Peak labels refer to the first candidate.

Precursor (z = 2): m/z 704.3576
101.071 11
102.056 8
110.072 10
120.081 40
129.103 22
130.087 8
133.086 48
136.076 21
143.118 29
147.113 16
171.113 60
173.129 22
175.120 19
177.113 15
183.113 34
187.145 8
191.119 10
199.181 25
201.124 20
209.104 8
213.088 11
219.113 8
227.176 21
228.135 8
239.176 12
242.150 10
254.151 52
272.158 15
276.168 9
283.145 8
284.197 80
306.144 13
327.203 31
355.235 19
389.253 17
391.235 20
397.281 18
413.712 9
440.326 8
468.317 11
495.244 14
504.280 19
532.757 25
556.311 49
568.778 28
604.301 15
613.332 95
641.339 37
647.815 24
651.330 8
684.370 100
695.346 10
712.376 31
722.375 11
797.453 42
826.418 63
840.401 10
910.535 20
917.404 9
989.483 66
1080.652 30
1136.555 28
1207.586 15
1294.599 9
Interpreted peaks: 989.483 y8; 826.418 y7; 254.151 b3-H2O; 120.081 F immonium; 641.339 y5; 183.113 b2-H2O; 712.376 y6; 1136.555 y9; 568.778 y9^2; 647.815 y11^2; 173.129 a2; 136.076 Y immonium; 201.124 b2; 175.120 y1; 504.280 y4; 389.253 y3; 272.158 b3; 604.301 y10^2; 1207.586 y10; 495.244 y8^2; 306.144 int(SAF); 110.072 H immonium; 695.346 parent-H2O^2; 276.168 y2; 413.712 y7^2
Best hit: LSAFYNAHDLTR (99%)
Calculated monoisotopic mass: 1406.6943 Da | Precursor mass error: +4.5 ppm | Cleavages seen: 11 of 11 | Protein: Cohesin subunit SA-3 (Stag3, O70576) | Location: 721-732 | Residues the ladder does not order: none

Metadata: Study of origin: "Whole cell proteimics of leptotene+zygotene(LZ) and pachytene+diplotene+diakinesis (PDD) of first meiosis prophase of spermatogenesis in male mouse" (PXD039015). Taxonomy: Mus musculus. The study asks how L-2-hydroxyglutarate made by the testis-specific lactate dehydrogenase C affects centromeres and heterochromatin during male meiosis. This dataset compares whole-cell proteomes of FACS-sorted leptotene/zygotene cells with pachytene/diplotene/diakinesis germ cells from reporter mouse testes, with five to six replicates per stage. Enzymatic digestion was performed using trypsin. Mass spectrometer Q Exactive Plus, fragmentation HCD.